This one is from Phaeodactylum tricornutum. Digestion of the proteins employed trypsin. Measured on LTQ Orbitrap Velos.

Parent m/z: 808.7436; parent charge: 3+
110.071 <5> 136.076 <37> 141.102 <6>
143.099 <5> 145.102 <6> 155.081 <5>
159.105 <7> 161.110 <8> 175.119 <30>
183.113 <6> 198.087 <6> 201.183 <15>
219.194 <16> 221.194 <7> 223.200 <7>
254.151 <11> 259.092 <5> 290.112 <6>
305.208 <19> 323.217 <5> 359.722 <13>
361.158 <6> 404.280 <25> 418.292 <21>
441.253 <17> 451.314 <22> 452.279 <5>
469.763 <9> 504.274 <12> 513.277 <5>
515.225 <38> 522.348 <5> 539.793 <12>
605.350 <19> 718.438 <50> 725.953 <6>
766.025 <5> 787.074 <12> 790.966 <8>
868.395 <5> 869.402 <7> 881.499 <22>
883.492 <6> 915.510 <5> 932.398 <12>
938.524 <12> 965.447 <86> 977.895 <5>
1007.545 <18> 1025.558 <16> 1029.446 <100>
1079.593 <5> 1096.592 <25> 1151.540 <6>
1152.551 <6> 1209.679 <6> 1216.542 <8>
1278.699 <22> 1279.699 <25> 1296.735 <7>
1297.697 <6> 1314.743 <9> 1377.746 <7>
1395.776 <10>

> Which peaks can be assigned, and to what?
y1 +R (175.119), y8 (932.398), y9 +P (1029.446), y9++ (515.225), b1 +(itraq8)-V (404.280), b3 +SN (605.350), b4 +L (718.438), b5 +Y (881.499), b6 +G (938.524), b7 +S (1025.558), b8 +A (1096.592), b9 +L (1209.679), b11 +SV (1395.776), y8-CH4SO (868.395), y9-CH4SO (965.447), y11-CH4SO (1151.540), b7-H2O (1007.545), b10-H2O (1278.699), PG internal (155.081), VPG internal (254.151), immonium Y (136.076), y11-CH4SO 13C (1152.551), b10-H2O 13C (1279.699)

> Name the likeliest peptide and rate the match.
(itraq8)-VSNLYGSALSVPGFGM(ox)FSN(deam)R, probability 0.90

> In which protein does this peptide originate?
thioredoxin-dependent peroxiredoxin (PTTT1_LOCUS13600, A0A8J9SIE3), residues 153 to 172.

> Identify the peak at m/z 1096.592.
That peak, m/z 1096.592, is b8: the first 8 residues (VSNLYGSA), charge 1+.

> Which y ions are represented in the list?
y1, y8 and y9.